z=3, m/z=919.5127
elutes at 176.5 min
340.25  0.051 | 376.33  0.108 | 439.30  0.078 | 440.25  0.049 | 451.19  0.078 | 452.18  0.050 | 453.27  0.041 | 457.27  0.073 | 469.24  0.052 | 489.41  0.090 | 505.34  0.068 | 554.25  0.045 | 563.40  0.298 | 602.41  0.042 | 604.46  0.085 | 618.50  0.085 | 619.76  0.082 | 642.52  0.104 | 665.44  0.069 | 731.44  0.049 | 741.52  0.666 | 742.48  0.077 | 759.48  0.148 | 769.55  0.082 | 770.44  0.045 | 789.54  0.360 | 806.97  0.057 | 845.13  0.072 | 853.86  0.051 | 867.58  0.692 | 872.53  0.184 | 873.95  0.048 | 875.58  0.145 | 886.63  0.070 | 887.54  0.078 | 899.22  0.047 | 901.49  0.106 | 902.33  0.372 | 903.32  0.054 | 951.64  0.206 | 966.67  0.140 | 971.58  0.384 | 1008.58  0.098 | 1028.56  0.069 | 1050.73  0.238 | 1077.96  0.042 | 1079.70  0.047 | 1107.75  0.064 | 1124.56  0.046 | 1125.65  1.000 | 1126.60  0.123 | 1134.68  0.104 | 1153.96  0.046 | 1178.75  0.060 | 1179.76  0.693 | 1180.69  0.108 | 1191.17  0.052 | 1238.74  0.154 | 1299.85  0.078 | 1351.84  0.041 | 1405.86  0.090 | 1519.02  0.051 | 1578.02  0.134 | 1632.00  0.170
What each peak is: [(376.33, "y1"), (489.41, "y2"), (604.46, "y3"), (457.27, "y6^2"), (1028.56, "y7"), (1125.65, "y8"), (563.40, "y8^2"), (1238.74, "y9"), (619.76, "y9^2"), (1351.84, "y10"), (1578.02, "y12"), (789.54, "y12^2"), (853.86, "y13^2"), (642.52, "b4"), (951.64, "b7"), (1050.73, "b8"), (1179.76, "b9"), (1405.86, "b11"), (1519.02, "b12"), (1632.00, "b13"), (845.13, "y13-18^2"), (741.52, "y4 or b5"), (1008.58, "y16^2 or b17^2"), (1126.60, "y8 isotope"), (1180.69, "b9 isotope")]
Best candidate: [TMT6plex]-QNGIVPIVEPEILPDGDHDLK[TMT6plex] (confident)
Mods: a TMT 6/10/11-plex tag on the N-terminus and a TMT 6/10/11-plex tag on K21
Formula: C118[13C]8H204N28[15N]2O38
Mass error: +0.0 ppm
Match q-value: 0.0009
Precursor neutral mass: 2755.516 Da
Cleavage: one end was not made by the enzyme
Order not fixed by the main ion series: Q1-I4, V5-I7, P10-E11, G16-H18

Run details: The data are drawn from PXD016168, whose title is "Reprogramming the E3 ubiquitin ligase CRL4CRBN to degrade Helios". Sample species: Homo sapiens. The sample: run type: fraction series; strain: Jurkat; material: cells; health: T-cell acute lymphoblastic leukemia cell line; time: 4 hours; tmt channels: vehicle (DMSO) x3, ALV1 1 µM, ALV2 1 µM; fraction: 21. Proteins were digested with trypsin. The spectra come from Orbitrap Fusion Lumos, and fragmentation was by CID. Low-resolution MS/MS; allow 0.5 m/z on fragment masses.